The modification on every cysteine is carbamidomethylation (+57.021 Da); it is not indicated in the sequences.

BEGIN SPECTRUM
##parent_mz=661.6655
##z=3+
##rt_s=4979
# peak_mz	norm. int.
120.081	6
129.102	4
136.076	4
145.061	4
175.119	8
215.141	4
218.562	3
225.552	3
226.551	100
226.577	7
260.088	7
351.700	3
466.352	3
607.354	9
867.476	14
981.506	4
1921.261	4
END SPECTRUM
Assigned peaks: 175.119 is y1, 607.354 is y5, 867.476 is y7, 981.506 is y8, 145.061 is b2, 260.088 is b3, 120.081 is imm F, 136.076 is imm Y
Peptide: SGDLSAEITQNPYTIAFR
P(correct): 90%
Not ruled out: none
Modified residues: none | Chemical formula: C87H135N23O30 | Error: +0.1 ppm | Backbone bonds with an ion: 6 of 17 | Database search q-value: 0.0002 | Protein match: alpha-D-xyloside xylohydrolase (FOMPIDRAFT_41842, S8G6T4) | Residues: 106-123 | Neutral mass: 1981.975 Da | Stretches of unproven order: S1-G2, L4-Q10, P12-Y13, T14-F17

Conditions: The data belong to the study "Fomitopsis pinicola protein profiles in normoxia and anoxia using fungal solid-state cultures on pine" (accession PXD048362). Material from Fomitopsis pinicola was analysed. Peptides were produced with trypsin as the protease. Spectrometer: Orbitrap Exploris 480.